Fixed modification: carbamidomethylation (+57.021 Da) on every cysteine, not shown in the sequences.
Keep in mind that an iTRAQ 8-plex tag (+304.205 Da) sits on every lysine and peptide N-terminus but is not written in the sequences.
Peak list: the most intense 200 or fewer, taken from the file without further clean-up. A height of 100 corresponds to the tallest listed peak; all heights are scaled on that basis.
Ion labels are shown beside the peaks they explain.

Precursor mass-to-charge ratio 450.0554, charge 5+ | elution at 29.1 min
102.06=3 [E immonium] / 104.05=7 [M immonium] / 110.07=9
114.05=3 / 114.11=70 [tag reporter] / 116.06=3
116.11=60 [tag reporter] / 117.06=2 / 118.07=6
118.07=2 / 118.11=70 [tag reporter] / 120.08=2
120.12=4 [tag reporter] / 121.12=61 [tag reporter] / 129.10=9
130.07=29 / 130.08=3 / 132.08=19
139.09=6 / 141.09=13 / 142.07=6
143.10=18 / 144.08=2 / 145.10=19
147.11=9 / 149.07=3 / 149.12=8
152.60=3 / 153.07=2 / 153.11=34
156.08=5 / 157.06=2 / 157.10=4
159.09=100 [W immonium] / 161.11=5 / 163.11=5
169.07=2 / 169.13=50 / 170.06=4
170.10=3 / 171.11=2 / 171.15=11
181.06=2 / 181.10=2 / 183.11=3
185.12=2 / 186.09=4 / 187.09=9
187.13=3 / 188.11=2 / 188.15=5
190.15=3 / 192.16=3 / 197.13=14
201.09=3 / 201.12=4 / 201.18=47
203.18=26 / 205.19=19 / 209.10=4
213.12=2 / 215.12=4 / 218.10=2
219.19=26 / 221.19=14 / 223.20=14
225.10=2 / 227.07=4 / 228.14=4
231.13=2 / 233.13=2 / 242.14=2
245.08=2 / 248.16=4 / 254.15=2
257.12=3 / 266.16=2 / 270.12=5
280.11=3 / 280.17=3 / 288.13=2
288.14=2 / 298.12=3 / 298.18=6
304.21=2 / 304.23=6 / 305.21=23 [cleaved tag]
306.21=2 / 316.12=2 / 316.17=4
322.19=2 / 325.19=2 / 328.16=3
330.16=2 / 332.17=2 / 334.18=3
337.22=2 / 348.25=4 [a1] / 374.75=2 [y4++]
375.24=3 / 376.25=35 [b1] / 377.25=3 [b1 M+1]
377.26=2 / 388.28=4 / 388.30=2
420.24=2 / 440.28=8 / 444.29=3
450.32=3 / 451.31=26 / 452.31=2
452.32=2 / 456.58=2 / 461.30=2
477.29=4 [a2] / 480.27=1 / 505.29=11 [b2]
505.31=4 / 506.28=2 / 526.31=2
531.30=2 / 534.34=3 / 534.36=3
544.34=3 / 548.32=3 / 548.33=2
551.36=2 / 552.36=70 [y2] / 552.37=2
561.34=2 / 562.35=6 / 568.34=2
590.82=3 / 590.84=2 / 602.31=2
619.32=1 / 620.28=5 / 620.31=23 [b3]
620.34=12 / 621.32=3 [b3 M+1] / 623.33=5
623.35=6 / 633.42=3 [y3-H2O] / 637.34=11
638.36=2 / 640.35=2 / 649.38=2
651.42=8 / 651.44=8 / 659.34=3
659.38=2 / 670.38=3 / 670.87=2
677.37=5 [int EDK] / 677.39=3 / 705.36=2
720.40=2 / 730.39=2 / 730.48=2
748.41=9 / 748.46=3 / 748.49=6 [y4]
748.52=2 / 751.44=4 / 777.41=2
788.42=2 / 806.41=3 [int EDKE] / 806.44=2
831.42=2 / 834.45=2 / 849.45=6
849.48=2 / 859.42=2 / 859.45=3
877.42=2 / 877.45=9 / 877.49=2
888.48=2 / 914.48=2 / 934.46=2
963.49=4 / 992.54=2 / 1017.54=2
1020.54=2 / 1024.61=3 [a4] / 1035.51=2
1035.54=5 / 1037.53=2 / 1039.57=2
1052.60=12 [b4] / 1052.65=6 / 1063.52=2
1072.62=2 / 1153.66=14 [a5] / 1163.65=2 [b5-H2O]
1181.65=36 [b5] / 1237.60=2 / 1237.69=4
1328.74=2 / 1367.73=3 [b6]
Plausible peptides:
1) AEDKEWMPVTK | 99%
Precursor mass error: -6.2 ppm
Share of listed intensity explained: 42%
Cleavages seen: 8 of 10
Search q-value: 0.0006
Organism: Felis catus
Order not shown by the fragments: P8-V9, T10-K11

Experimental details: Sample: Felis catus. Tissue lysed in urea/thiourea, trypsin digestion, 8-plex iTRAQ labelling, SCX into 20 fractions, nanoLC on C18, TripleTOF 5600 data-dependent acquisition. The sample: time: 7 days post-infection. Digested with trypsin. What were the spectra measured on? TripleTOF 5600.